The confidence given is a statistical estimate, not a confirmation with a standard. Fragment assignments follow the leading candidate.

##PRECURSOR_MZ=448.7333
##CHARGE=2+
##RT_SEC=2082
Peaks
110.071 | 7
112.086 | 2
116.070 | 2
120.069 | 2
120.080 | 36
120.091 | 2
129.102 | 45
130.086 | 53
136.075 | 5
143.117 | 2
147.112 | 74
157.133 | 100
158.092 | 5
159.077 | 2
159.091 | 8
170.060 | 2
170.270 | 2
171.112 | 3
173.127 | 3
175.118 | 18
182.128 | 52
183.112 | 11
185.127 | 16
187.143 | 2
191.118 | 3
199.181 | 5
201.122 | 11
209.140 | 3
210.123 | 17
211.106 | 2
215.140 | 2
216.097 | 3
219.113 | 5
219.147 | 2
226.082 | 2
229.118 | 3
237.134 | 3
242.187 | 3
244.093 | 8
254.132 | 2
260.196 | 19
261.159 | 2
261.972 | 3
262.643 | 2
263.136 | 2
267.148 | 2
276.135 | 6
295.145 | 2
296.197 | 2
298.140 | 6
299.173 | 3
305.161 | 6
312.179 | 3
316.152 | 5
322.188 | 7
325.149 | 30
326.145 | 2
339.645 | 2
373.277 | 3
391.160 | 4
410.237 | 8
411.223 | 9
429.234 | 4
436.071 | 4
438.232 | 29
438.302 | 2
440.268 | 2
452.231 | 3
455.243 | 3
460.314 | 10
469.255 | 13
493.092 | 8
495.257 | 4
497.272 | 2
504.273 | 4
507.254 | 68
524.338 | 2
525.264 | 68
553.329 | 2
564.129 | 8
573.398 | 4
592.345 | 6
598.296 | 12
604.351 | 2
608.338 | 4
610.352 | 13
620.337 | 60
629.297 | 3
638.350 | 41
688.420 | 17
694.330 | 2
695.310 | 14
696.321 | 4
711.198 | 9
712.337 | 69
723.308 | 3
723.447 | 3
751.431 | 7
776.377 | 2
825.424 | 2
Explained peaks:
y1 +R	175.12
y2 +F	322.19
y3 +F	469.26
y4 +E	598.30
y5 +N	712.34
y6 +I	825.42
b2 +AI	185.13
b3 +N	299.17
y1-NH3	158.09
y2-NH3	305.16
y3-NH3	452.23
y5-H2O	694.33
y5-NH3	695.31
a2	157.13
internal-NEF	391.16
Imm-R-NH3	112.09
Imm-F	120.08
Match: AINEFFR
Estimated confidence: very high, 99%
Modified residues: none | Elemental formula: C42H61N11O11 | Theoretical neutral mass: 895.4552 Da | Precursor mass error: -3.5 ppm | Backbone bonds with an ion: 6 of 6 | Observed mass: 895.452 Da | Order taken from the database: none

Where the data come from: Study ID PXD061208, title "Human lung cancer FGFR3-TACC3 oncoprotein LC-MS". Organism(s): Homo sapiens. Recorded for this sample: strain: A549; material: cell lysate immunoprecipitate; genotype: FGFR3 overexpression; extract: anti-FLAG immunoprecipitation. Digest: trypsin. Instrument: Orbitrap Exploris 480; fragmentation: HCD.